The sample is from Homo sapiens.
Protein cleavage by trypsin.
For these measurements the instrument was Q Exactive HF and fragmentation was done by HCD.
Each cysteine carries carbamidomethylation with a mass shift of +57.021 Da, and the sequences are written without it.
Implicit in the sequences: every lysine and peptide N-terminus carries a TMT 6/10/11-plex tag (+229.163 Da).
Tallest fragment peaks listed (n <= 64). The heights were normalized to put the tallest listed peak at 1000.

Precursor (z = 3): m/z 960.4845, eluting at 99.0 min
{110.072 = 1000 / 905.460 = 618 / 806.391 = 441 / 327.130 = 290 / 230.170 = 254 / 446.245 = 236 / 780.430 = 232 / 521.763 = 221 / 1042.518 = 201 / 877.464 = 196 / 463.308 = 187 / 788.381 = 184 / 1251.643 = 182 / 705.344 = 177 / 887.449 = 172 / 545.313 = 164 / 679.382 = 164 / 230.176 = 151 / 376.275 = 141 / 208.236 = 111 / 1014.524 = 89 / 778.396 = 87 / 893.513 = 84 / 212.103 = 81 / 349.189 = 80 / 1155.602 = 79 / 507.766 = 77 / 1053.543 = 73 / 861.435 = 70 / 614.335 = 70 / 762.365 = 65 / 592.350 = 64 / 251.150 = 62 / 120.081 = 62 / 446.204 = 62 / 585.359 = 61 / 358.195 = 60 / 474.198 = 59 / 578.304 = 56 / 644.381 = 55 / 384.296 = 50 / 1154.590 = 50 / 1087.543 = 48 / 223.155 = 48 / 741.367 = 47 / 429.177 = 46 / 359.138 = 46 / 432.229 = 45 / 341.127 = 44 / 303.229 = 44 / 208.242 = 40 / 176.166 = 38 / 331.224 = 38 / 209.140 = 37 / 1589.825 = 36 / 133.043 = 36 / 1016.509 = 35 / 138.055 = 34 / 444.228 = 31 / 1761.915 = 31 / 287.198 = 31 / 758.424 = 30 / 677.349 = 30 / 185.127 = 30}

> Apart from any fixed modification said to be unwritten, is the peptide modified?
No modifications to list.

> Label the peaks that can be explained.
[(376.275, "y1 +K"), (463.308, "y2 +S"), (592.350, "y3 +E"), (679.382, "y4 +S"), (780.430, "y5 +T"), (893.513, "y6 +L"), (1053.543, "y7 +C"), (1154.590, "y8 +T"), (1251.643, "y9 +P"), (446.245, "b2 +TD"), (545.313, "b3 +V"), (705.344, "b4 +C"), (806.391, "b5 +T"), (905.460, "b6 +V"), (1042.518, "b7 +H"), (521.763, "b7^2"), (1155.602, "b8 +L"), (578.304, "b8^2"), (741.367, "b11^2 +PND"), (788.381, "b5-18"), (887.449, "b6-18"), (677.349, "a4"), (778.396, "a5"), (877.464, "a6"), (1014.524, "a7"), (212.103, "int. PN"), (223.155, "int. HL-28"), (251.150, "int. HL"), (327.130, "int. PND"), (341.127, "int. PTC-18"), (359.138, "int. PTC"), (474.198, "int. PNDF"), (110.072, "imm H"), (120.081, "imm F"), (133.043, "imm C(cam)"), (230.170, "cleaved tag")]

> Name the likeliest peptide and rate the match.
TDVCTVHLPNDFPTCLTSESK (0.99)

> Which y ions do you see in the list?
y1, y2, y3, y4, y5, y6, y7, y8 and y9.